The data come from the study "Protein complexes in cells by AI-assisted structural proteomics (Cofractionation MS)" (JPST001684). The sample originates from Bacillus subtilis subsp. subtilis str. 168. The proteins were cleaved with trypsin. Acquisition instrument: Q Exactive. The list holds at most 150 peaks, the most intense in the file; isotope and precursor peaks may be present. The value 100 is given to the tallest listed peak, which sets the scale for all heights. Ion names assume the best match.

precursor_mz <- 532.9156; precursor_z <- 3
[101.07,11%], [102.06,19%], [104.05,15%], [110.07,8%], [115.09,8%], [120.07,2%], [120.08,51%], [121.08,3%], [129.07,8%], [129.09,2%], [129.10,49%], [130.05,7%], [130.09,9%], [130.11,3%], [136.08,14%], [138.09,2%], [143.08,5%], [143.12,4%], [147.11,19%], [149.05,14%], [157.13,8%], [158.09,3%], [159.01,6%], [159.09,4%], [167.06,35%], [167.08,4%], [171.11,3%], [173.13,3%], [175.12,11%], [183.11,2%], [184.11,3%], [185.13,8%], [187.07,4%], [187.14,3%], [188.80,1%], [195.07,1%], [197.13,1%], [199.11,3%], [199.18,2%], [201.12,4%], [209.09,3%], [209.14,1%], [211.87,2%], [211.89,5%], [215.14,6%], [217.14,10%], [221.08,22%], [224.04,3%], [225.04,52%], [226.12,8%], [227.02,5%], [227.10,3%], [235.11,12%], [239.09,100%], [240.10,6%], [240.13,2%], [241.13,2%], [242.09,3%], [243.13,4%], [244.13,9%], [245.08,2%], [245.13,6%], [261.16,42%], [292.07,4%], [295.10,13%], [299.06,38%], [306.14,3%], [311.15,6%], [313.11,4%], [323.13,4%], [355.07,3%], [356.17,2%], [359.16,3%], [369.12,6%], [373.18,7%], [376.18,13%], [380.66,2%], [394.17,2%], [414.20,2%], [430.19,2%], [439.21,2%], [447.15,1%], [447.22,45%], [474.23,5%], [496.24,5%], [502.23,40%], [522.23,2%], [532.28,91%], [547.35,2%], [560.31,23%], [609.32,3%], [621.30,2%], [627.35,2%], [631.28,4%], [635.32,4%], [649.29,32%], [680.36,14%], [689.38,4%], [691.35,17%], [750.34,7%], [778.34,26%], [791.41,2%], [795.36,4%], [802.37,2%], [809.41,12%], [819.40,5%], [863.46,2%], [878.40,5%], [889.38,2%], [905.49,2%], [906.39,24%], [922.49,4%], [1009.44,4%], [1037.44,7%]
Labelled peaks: 147.11 y1 +K, 261.16 y2 +N, 376.18 y3 +D, 447.22 y4 +A, 560.31 y5 +I, 691.35 y6 +M, 819.40 y7 +Q, 373.18 b3 +TRD, 502.23 b4 +E, 649.29 b5 +F, 778.34 b6 +E, 906.39 b7 +Q, 1037.44 b8 +M, 129.10 y1-H2O, 130.09 y1-NH3, 244.13 y2-NH3, 359.16 y3-NH3, 430.19 y4-NH3, 241.13 b2-NH3, 631.28 b5-H2O, 380.66 b6-H2O^2+, 474.23 a4, 621.30 a5, 750.34 a6, 878.40 a7, 1009.44 a8, 414.20 int IADN, 101.07 Imm-Q, 102.06 Imm-E, 104.05 Imm-M, 120.08 Imm-F, 121.08 Imm-F isotope, 130.11 y1-H2O isotope
What it could be:
#1 TRDEFEQMIADNK: 99%
PTMs: none | Theoretical neutral mass: 1595.7250 Da | Precursor mass error: -0.0 ppm | Bond coverage: 10 of 12 | Protein match: Guanylate kinase (gmk, O34328) | Residues: 58-70 | Neutral mass: 1595.725 Da